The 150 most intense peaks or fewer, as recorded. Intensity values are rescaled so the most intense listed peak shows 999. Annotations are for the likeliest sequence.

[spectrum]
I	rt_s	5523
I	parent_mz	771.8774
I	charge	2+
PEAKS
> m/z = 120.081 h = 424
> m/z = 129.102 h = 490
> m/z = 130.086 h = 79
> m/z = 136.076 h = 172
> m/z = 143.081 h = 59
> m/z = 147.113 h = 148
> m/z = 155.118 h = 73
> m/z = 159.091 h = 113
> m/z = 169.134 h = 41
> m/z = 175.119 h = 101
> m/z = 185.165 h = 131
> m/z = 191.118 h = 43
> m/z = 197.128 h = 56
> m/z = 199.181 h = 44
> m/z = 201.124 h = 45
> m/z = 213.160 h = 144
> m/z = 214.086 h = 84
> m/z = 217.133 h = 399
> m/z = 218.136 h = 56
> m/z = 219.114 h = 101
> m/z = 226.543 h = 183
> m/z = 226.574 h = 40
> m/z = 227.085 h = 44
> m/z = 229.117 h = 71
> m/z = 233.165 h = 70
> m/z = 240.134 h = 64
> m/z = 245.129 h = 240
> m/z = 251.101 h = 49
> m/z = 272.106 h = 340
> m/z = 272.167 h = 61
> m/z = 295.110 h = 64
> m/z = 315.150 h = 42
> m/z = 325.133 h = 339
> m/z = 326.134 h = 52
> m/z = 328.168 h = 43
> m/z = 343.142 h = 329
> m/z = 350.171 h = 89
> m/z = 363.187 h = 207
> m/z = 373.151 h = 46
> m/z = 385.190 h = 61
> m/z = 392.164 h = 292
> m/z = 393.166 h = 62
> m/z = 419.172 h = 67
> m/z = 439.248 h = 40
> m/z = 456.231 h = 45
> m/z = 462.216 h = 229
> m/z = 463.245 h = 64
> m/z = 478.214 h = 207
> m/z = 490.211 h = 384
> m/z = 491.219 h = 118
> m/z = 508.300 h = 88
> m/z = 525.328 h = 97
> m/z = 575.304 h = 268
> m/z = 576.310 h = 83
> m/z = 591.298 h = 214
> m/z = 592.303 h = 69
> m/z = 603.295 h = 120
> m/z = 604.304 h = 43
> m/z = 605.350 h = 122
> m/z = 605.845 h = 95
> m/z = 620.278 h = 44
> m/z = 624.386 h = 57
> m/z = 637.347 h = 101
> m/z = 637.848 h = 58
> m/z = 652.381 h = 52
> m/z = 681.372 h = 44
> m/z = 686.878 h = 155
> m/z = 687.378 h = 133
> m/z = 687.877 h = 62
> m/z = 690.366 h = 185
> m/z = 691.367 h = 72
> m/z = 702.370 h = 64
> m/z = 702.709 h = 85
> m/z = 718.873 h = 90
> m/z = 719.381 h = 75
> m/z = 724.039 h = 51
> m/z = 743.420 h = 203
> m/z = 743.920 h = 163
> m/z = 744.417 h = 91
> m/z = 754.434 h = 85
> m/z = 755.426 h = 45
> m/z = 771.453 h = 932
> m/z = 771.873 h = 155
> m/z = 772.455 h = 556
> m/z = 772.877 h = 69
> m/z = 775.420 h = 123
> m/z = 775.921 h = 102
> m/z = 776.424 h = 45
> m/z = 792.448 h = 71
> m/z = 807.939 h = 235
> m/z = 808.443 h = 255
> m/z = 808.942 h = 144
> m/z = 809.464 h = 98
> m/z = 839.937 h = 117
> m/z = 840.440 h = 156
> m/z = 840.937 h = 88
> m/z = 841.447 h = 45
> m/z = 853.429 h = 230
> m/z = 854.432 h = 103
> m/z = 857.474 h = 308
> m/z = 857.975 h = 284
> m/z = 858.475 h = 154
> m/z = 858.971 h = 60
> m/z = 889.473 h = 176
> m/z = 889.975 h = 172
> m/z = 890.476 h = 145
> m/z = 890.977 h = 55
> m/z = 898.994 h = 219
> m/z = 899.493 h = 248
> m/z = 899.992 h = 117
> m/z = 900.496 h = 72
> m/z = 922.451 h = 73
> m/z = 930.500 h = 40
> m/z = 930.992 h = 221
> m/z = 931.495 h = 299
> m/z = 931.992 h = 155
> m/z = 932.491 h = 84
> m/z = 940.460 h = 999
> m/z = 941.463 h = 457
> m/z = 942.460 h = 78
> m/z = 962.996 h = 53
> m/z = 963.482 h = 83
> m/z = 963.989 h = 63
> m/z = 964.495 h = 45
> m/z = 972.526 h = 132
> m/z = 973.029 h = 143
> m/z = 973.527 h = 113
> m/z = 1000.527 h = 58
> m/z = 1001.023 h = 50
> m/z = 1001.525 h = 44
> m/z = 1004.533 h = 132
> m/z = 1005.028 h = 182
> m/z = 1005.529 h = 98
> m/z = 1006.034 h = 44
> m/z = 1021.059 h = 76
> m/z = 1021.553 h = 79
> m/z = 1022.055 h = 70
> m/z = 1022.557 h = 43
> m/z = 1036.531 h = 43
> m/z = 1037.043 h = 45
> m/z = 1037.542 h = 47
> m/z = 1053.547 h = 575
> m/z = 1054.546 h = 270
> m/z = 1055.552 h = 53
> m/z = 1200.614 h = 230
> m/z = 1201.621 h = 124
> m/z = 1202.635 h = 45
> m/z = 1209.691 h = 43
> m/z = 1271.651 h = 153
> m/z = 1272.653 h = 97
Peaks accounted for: 147.113 y1 +K; 363.187 y3 +SE; 478.214 y4 +D; 591.298 y5 +I; 690.366 y6 +V; 853.429 y7 +Y; 940.460 y8 +S; 1053.547 y9 +I; 1200.614 y10 +F; 1271.651 y11 +A; 272.106 b2 +C(pyrocam)K; 343.142 b3 +A; 490.211 b4 +F; 603.295 b5 +I; 129.102 y1-H2O; 130.086 y1-NH3; 922.451 y8-H2O; 462.216 y8-NH3++; 325.133 b3-H2O; 315.150 a3; 575.304 a5; 771.873 prec++; 185.165 internal-VI-CO; 191.118 internal-AF-CO; 201.124 internal-IS; 213.160 internal-VI; 219.114 internal-AF; 229.117 internal-ID; 251.101 internal-SY; 350.171 internal-SYV; 120.081 Imm-F; 136.076 Imm-Y; 326.134 b3-H2O isotope; 491.219 b4 isotope; 576.310 a5 isotope; 592.303 y5 isotope; 604.304 b5 isotope; 691.367 y6 isotope; 854.432 y7 isotope; 941.463 y8 isotope; 942.460 y8 2nd isotope; 1054.546 y9 isotope; 1055.552 y9 2nd isotope; 1201.621 y10 isotope; 1272.653 y11 isotope
ID: C(pyrocam)KAFISYVIDSEK, 75% / another sequence or form, 25%
Precursor neutral mass: 1541.740 Da

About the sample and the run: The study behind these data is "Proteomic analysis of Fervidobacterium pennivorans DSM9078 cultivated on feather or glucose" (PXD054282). Organism: Fervidobacterium pennivorans DSM 9078. Recorded for this sample: strain: DSM 9078; genome: CP003260. Proteins were cut into peptides with trypsin. Data acquired on Orbitrap Exploris 480.